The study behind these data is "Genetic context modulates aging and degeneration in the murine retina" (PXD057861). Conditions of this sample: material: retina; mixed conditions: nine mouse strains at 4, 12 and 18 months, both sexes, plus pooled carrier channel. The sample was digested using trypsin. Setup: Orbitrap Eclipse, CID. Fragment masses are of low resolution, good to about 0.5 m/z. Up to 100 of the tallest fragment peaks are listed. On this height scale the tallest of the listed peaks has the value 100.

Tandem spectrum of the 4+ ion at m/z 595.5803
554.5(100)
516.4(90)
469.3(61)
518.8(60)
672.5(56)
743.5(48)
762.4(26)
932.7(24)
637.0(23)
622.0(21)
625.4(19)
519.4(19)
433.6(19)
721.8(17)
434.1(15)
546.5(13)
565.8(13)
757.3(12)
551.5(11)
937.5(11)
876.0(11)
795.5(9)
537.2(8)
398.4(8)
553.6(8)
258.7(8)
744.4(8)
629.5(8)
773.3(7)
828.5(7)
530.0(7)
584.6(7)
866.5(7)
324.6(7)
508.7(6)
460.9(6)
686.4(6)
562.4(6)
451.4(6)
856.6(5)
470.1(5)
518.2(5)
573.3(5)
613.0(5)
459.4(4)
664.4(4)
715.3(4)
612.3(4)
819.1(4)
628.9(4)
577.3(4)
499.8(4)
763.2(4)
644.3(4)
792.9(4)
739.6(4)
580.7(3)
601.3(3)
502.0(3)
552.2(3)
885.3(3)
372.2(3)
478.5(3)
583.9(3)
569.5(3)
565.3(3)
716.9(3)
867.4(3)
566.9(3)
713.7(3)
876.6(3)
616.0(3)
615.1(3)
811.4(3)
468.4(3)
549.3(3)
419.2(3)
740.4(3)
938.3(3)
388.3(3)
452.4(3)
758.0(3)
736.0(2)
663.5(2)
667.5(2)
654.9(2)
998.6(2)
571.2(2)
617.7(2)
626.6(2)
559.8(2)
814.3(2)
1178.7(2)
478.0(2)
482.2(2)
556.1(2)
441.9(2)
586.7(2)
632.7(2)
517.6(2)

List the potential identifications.
(tmtpro)-FVPFAAVAAANC(cam)INIPLMR (high, 99%)

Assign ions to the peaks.
y4 at 516.4 | y4++ at 258.7 | y5 at 629.5 | y6 at 743.5 | y7 at 856.6 | y9++ at 565.8 | y11++ at 637.0 | y12++ at 672.5 | y13++ at 721.8 | y14++ at 757.3 | b2 at 551.5 | b4 at 795.5 | b4++ at 398.4 | b6 at 937.5 | b6++ at 469.3 | b7++ at 518.8 | b8++ at 554.5 | b9 at 1178.7 | b10++ at 625.4 | b12++ at 762.4 | b14++ at 876.0 | b15++ at 932.7 | y8-H2O at 998.6 | y6 13C at 744.4 | b6 13C at 938.3

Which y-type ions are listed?
y4, y5, y6, y7, y9, y11, y12, y13 and y14.

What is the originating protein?
Sideroflexin-1 (Sfxn1, Q99JR1), residues 179 to 197 (shared; other genes: 1).

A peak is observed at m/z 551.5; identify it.
What appears at m/z 551.5 is b2, namely the first 2 residues (FV), charge 1+.

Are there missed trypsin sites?
Zero missed sites.